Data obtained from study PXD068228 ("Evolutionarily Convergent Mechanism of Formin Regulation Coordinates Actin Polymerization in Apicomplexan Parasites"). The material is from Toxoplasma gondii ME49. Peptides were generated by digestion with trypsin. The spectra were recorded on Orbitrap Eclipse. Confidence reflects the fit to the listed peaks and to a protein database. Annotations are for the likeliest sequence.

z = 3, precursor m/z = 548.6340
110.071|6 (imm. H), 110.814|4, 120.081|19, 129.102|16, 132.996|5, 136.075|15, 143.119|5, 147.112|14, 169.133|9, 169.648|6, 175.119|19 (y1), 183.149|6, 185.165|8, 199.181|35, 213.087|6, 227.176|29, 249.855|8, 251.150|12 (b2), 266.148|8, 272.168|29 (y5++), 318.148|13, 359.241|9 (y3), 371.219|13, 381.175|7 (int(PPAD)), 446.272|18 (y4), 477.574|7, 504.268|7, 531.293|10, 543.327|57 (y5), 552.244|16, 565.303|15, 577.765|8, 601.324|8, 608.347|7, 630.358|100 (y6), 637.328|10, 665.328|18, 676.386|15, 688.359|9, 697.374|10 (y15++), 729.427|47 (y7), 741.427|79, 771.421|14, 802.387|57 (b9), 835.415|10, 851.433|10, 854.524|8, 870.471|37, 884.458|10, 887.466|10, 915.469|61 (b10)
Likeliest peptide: LHPPADGGGLVSPSALR
Est. probability: 99%
Elemental formula: C72H118N22O22
Calculated mass: 1642.8791 Da
Mass error: +0.6 ppm
Matched intensity: 45%
Backbone bonds with an ion: 8 of 16
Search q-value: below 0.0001
Protein match: Transmembrane protein (TGME49_232120, S8GK54)
Residues: 1402-1418
Species: Toxoplasma gondii
Order not fixed by the main ion series: L1-H2, P3-G9, A15-L16